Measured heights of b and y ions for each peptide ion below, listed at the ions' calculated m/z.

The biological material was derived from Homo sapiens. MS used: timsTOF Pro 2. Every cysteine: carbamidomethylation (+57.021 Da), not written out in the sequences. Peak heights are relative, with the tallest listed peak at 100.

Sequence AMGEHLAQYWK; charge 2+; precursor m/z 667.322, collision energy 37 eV
#1 [526.2078, 52] "b5"
#2 [639.2919, 65] "b6"
#3 [695.3511, 100] "y5"
#4 [838.3876, 83] "b8"
#5 [945.4941, 37] "y7"
#6 [1001.4509, 47] "b9"
#7 [1074.5367, 45] "y8"
#8 [1131.5582, 59] "y9"
#9 [1187.5303, 67] "b10"

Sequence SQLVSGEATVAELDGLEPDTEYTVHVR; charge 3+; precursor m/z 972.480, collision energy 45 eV
#1 [329.1819, 100] "b3"
#2 [411.2463, 53] "y3"
#3 [428.2504, 81] "b4"
#4 [572.3038, 90] "b6"
#5 [608.8015, 59] "y10^2"
#6 [611.3624, 31] "y5"
#7 [673.3228, 94] "y11^2"
#8 [701.3464, 33] "b7"
#9 [729.8648, 72] "y12^2"
#10 [758.3755, 94] "y13^2"
#11 [872.4310, 57] "y15^2"
#12 [972.4709, 57] "y17^2"
#13 [972.4996, 65] "b10"
#14 [1004.5160, 59] "y8"
#15 [1172.5793, 94] "b12"
#16 [1216.5957, 56] "y10"
#17 [1244.5956, 41] "y23^2"
#18 [1294.1298, 59] "y24^2"
#19 [1345.6383, 46] "y11"

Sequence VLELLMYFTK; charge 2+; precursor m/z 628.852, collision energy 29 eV
#1 [395.2289, 88] "y3"
#2 [558.2922, 86] "y4"
#3 [689.3327, 80] "y5"
#4 [699.4109, 80] "b6"
#5 [802.4167, 93] "y6"
#6 [915.5009, 100] "y7"
#7 [1044.5435, 38] "y8"

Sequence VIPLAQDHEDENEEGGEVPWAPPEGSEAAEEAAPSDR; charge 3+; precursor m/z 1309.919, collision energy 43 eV
#1 [474.2307, 43] "y4"
#2 [545.2678, 65] "y5"
#3 [622.3923, 53] "b6"
#4 [745.3475, 32] "y7"
#5 [806.8579, 83] "y16^2"
#6 [842.3765, 89] "y17^2"
#7 [874.3901, 31] "y8"
#8 [931.9056, 100] "b17^2"
#9 [945.4272, 31] "y9"
#10 [981.4398, 93] "b18^2"
#11 [983.9425, 55] "y19^2"
#12 [1123.0059, 47] "b20^2"
#13 [1158.5244, 81] "b21^2"
#14 [1232.5389, 58] "y12"
#15 [1619.7184, 28] "b14"

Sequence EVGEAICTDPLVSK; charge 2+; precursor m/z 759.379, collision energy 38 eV
#1 [234.1448, 28] "y2"
#2 [286.1397, 34] "b3"
#3 [333.2133, 62] "y3"
#4 [415.1823, 44] "b4"
#5 [486.2195, 30] "b5"
#6 [543.3501, 100] "y5"
#7 [599.3035, 34] "b6"
#8 [658.3770, 29] "y6"
#9 [759.3342, 31] "b7"
#10 [759.4247, 54] "y7"
#11 [860.3818, 26] "b8"
#12 [919.4553, 93] "y8"
#13 [975.4088, 19] "b9"
#14 [1032.5394, 11] "y9"
#15 [1103.5765, 35] "y10"
#16 [1232.6191, 26] "y11"
#17 [1289.6406, 14] "y12"

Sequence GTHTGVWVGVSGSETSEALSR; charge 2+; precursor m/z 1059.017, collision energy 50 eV
#1 [446.2722, 100] "y4"
#2 [454.2045, 50] "b5"
#3 [553.2729, 83] "b6"
#4 [662.3468, 20] "y6"
#5 [739.3522, 42] "b7"
#6 [838.4206, 60] "b8"
#7 [994.5105, 51] "b10"
#8 [1123.5226, 41] "y11"
#9 [1279.6124, 46] "y13"
#10 [1564.7601, 11] "y15"

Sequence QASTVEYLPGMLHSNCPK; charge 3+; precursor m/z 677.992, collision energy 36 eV
#1 [287.1350, 42] "b3"
#2 [404.1962, 39] "y3"
#3 [570.7681, 45] "y10^2"
#4 [605.2712, 39] "y5"
#5 [616.2937, 47] "b6"
#6 [627.3101, 31] "y11^2"
#7 [714.3530, 45] "b13^2"
#8 [742.3301, 31] "y6"
#9 [773.3630, 25] "y13^2"
#10 [779.3570, 57] "b7"
#11 [855.4141, 29] "y7"
#12 [873.4211, 64] "y15^2"
#13 [1043.4761, 43] "y9"
#14 [1140.5288, 100] "y10"

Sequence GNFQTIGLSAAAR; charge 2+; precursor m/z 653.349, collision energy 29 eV
#1 [317.1932, 6] "y3"
#2 [319.1401, 14] "b3"
#3 [388.2303, 17] "y4"
#4 [447.1987, 15] "b4"
#5 [475.2623, 27] "y5"
#6 [548.2463, 19] "b5"
#7 [588.3464, 22] "y6"
#8 [645.3679, 100] "y7"
#9 [661.3304, 11] "b6"
#10 [718.3519, 13] "b7"
#11 [758.4519, 22] "y8"
#12 [831.4359, 11] "b8"
#13 [859.4996, 43] "y9"
#14 [918.4680, 6] "b9"
#15 [987.5582, 14] "y10"
#16 [989.5051, 11] "b10"
#17 [1060.5422, 3] "b11"
#18 [1131.5793, 12] "b12"
#19 [1134.6266, 11] "y11"

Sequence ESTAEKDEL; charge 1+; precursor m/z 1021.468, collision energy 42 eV
#1 [261.1445, 8] "y2"
#2 [504.2664, 8] "y4"
#3 [633.3090, 36] "y5"
#4 [646.3043, 93] "b6"
#5 [704.3461, 100] "y6"
#6 [761.3312, 74] "b7"
#7 [805.3938, 50] "y7"
#8 [890.3738, 33] "b8"
#9 [892.4258, 64] "y8"

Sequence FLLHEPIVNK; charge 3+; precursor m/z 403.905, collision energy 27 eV
#1 [261.1557, 43] "y2"
#2 [360.2242, 76] "y3"
#3 [418.7349, 53] "y7^2"
#4 [475.2789, 41] "b8^2"
#5 [570.3610, 87] "y5"
#6 [640.3453, 82] "b5"
#7 [699.4036, 100] "y6"

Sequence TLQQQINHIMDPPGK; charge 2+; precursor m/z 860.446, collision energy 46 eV
#1 [301.1870, 95] "y3"
#2 [343.1976, 29] "b3"
#3 [398.2398, 100] "y4"
#4 [599.3148, 32] "b5"
#5 [712.3988, 71] "b6"
#6 [826.4418, 17] "b7"
#7 [963.5007, 14] "b8"
#8 [1008.4931, 33] "y9"
#9 [1249.6357, 47] "y11"
#10 [1322.6521, 40] "b11"